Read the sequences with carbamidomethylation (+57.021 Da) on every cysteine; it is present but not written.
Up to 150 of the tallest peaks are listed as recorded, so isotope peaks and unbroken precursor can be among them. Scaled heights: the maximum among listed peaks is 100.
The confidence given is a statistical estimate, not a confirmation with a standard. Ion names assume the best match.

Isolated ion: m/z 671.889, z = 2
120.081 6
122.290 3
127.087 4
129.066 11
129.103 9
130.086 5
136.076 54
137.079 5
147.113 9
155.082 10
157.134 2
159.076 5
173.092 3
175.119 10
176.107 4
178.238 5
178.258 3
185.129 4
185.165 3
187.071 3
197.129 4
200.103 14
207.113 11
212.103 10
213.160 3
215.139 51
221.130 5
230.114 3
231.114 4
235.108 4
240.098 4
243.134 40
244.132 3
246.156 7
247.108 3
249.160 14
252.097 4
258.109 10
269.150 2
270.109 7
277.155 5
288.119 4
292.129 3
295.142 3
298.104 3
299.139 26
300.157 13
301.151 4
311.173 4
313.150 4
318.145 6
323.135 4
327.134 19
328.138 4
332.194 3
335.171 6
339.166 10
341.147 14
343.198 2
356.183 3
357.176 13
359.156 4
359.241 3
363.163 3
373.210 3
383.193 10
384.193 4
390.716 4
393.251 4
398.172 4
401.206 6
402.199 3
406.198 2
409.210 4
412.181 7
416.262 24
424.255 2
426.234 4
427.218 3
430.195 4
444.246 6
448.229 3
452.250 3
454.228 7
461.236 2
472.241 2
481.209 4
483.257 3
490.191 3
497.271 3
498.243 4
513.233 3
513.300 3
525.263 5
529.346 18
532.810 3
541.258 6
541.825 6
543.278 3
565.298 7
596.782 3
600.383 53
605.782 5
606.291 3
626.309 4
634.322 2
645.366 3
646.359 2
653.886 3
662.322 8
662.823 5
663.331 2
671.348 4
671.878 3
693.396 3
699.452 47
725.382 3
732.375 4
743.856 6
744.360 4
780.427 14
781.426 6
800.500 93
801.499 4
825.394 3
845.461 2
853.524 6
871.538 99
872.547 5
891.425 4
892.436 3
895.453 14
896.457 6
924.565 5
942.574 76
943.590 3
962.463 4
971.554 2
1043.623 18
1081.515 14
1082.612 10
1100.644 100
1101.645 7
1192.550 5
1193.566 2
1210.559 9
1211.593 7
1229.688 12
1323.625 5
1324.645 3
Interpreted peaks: y1 (175.119); y2 (246.156); y3 (359.241); y4 (416.262); y5 (529.346); y6 (600.383); y7 (699.452); y8 (800.500); y9 (871.538); y10 (942.574); y11 (1043.623); y12 (1100.644); y13 (1229.688); b2 (243.134); b3 (300.157); b4 (401.206); b5 (472.241); b6 (543.278); y9-H2O (853.524); y10-H2O (924.565); y12-H2O++ (541.825); b4-H2O (383.193); b5-H2O (454.228); b6-H2O (525.263); b7-H2O (626.309); b8-H2O (725.382); a2 (215.139); a4 (373.210); a5 (444.246); int TA-H2O (155.082); int AL-CO (157.134); int GT (159.076); int TA (173.092); int AL (185.129); int EG (187.071); int GTA-H2O (212.103); int GTA (230.114); int EGT-H2O (270.109); int EGT (288.119); int GTAA (301.151); int AATV (343.198); int EGTA (359.156); b4-H2O M+1 (384.193); y8 M+1 (801.499); y9 M+1 (872.547); y12 M+1 (1101.645)
Potential peptides:
  LEGTAATVALGIAR, 99%
Mods: none; Elemental formula: C58H103N17O19; Explained intensity: 57%; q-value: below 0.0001; Neutral mass: 1341.763 Da; Stretches of unproven order: none
Looks chimeric with: GAAYYYLEGEDSKGDFVK [z=3] - b2 (129.066); y1 (147.113); b3 (200.103); y3 (393.251); y5 (565.298); y6 (693.396); y7 (780.427); y8 (895.453); y10 (1081.515); y11 (1210.559)

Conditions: Sample organism: Moorella thermoacetica ATCC 39073. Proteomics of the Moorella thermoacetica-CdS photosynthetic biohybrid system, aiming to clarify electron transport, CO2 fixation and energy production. Sample details: strain: ATCC 39073. Protein cleavage by trypsin. These are HCD spectra acquired on Orbitrap Fusion Lumos.